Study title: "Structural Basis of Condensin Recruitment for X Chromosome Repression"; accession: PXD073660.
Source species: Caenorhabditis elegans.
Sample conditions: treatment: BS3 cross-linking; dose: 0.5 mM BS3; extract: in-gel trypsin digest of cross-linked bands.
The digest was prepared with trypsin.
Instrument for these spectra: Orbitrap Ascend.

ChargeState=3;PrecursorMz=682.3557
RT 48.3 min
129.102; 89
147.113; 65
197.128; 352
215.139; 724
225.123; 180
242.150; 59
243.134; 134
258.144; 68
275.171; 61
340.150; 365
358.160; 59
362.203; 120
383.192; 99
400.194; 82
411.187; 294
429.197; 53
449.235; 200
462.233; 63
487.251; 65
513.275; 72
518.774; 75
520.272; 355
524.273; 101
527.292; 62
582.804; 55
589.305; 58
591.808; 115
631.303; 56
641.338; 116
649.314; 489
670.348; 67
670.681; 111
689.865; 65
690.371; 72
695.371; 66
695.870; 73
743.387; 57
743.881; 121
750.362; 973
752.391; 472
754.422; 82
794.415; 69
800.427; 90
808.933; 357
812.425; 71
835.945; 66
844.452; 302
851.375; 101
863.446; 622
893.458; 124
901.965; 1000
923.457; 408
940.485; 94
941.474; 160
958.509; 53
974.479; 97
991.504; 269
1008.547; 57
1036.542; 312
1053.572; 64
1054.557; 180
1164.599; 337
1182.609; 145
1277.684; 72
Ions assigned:
y1 147.113
y2 275.171
y3 362.203
y4 449.235
y4(2+) 225.123
y5 520.272
y6 649.314
y7 750.362
y8 863.446
y9 991.504
y12(2+) 695.371
y13(2+) 752.391
y14(2+) 808.933
y15(2+) 844.452
y16(2+) 901.965
y17(2+) 958.509
b2 243.134
b3 358.160
b4 429.197
b7 812.425
b8 941.474
b9 1054.557
b10 1182.609
b10(2+) 591.808
y1-H2O 129.102
y2-NH3 258.144
y6-H2O 631.303
y9-NH3 974.479
y9-H2O(2+) 487.251
y13-H2O(2+) 743.387
y13-NH3(2+) 743.881
y14-NH3(2+) 800.427
y15-NH3(2+) 835.945
y16-NH3(2+) 893.458
b3-H2O 340.150
b4-H2O 411.187
b5-H2O 524.273
b7-H2O 794.415
b8-H2O 923.457
b8-H2O(2+) 462.233
b9-H2O 1036.542
b9-H2O(2+) 518.774
b10-H2O 1164.599
b10-H2O(2+) 582.804
b11-H2O 1277.684
b12-H2O(2+) 689.865
a2 215.139
internal LQ 242.150
internal NRE 400.194
internal LNRE 513.275
internal RELQ 527.292
b12-H2O(2+) iso1 690.371
y12(2+) iso1 695.870
Suggested sequence: ELDALNRELQLTEASSQK (99%)
PTMs: none; Error: +0.8 ppm; Bonds covered: 17 of 17; From protein: Mitotic chromosome and X-chromosome-associated protein mix-1 (mix-1, Q09591); Taxon: Caenorhabditis elegans